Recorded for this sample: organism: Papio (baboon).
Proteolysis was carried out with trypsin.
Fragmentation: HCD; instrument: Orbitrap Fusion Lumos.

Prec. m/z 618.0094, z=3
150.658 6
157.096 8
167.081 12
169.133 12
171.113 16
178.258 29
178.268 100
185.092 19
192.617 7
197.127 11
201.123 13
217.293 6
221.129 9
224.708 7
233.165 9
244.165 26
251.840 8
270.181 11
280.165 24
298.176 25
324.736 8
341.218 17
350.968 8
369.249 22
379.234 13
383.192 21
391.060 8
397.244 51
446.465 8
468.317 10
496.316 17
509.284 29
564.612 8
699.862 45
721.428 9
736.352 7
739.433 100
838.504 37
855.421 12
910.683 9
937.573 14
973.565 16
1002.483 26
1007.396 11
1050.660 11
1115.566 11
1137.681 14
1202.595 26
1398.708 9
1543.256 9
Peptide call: GLVAIPVSIFC[Carbamidomethyl]SVPHQK
Estimated confidence: very strong
Mods: carbamidomethylation on C11
Calculated mass: 1851.0077 Da
Precursor mass error: -0.7 ppm
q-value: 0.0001
Observed mass: 1851.006 Da
Fragment ions:
internal-IPVS 397.244
y12^2 699.862
y4 509.284
y8 1002.483
y10 1202.595
b4 341.218
b2 171.113
y7 855.421
y9 1115.566
b3 270.181
y12 1398.708